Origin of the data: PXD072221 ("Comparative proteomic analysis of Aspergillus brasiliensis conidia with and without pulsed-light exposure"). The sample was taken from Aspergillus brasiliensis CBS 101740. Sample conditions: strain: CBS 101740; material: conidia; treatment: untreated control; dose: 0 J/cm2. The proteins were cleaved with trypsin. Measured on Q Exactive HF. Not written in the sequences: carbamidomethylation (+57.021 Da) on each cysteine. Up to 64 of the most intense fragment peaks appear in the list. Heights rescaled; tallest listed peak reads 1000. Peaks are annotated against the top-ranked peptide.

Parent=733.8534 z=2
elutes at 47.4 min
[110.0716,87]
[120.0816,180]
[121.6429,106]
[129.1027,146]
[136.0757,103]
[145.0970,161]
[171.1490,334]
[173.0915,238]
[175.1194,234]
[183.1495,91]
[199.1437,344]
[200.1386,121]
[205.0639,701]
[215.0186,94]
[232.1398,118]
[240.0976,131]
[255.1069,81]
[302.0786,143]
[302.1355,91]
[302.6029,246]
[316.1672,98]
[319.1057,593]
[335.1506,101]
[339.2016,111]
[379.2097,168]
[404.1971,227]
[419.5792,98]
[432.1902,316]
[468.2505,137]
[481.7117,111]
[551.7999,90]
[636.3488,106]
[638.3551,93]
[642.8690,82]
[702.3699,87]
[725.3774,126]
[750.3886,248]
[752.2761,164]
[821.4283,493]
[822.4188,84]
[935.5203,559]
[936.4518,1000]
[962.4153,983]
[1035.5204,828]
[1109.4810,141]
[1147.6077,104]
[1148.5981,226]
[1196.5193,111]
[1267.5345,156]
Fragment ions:
175.1194 → y1
232.1398 → y2
379.2097 → y3
636.3488 → y6
750.3886 → y7
821.4283 → y8
936.4518 → y9
1035.5204 → y10
1148.5981 → y11
205.0639 → b2
319.1057 → b3
432.1902 → b4
255.1069 → b3-CH4SO
302.0786 → b3-NH3
404.1971 → a4
120.0816 → immonium F
Candidates, best first: {"M(ox)GNIVDANGTVFGR": 0.99}
Error: -4.2 ppm
Backbone bonds with an ion: 10 of 13
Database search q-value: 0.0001
From protein: DUF6987 domain-containing protein (ASPBRDRAFT_130294, A0A1L9UDQ2)
Protein's organism: Aspergillus brasiliensis
Stretches of unproven order: M1-G2, G9-V11
Probably mixed in: VVASFPIACGECR/2 at m/z 733.35, with b2 199.1437, y2 335.1506, y6 752.2761, y8 962.4153, y9 1109.4810, y10 1196.5193